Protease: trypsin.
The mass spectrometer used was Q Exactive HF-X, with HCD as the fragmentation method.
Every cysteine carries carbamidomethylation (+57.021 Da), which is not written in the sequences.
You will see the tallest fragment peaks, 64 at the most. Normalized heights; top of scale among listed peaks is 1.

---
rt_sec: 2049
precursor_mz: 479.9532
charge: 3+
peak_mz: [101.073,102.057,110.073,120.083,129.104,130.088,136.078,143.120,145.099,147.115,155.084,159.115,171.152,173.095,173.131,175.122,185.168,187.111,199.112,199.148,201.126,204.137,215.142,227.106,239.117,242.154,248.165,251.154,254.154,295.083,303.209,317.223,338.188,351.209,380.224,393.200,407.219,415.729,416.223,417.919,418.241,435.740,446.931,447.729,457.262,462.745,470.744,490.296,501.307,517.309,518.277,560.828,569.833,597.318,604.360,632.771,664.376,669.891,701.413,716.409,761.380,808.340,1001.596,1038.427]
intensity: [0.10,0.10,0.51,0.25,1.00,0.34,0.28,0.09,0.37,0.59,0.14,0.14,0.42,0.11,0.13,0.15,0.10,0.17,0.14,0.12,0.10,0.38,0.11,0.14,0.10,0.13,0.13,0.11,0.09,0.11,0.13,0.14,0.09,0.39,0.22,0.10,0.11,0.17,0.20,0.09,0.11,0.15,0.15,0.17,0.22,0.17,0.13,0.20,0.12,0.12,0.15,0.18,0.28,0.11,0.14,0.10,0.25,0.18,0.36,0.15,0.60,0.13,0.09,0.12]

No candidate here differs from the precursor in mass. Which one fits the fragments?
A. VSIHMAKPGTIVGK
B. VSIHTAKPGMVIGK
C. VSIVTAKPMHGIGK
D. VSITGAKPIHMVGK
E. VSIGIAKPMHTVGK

Best fit: B

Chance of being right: 99%
Fragment assignments:
| m/z | ion |
|---|---|
| 147.115 | y1 |
| 204.137 | y2 |
| 317.223 | y3 |
| 159.115 | y3 2+ |
| 604.360 | y6 |
| 701.413 | y7 |
| 351.209 | y7 2+ |
| 1001.596 | y10 |
| 569.833 | y11 2+ |
| 380.224 | y11 3+ |
| 417.919 | y12 3+ |
| 669.891 | y13 2+ |
| 446.931 | y13 3+ |
| 187.111 | b2 |
| 129.104 | y1-H2O |
| 130.088 | y1-NH3 |
| 560.828 | y11-H2O 2+ |
| 338.188 | int(SIH) |
| 110.073 | imm. H |